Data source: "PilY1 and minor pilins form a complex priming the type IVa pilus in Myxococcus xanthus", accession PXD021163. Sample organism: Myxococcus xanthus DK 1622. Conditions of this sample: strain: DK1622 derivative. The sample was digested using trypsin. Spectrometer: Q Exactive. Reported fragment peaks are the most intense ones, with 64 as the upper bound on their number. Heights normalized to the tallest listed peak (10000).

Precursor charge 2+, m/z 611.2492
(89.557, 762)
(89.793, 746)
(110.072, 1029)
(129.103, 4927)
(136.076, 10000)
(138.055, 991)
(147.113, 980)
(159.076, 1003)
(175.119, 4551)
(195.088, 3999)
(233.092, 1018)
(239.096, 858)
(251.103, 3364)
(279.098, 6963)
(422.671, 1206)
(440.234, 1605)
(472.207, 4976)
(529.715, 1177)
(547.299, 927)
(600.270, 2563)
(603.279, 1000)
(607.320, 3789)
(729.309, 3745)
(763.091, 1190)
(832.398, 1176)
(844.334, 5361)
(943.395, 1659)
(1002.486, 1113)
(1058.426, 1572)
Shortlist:
1. YDVDEC(cam)HQR (99%)
Molecular formula: C49H72N16O19S
Theoretical neutral mass: 1220.4880 Da
Bonds covered: 7 of 8
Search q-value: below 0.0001
Protein's organism: Myxococcus xanthus
Measured neutral mass: 1220.484 Da
Order not shown by the fragments: H7-Q8
Annotated peaks:
y1 175.119
y3 440.234
y4 600.270
y5 729.309
y6 844.334
y6^2 422.671
y7 943.395
y7^2 472.207
y8 1058.426
y8^2 529.715
b2 279.098
a2 251.103
H immonium 110.072
Y immonium 136.076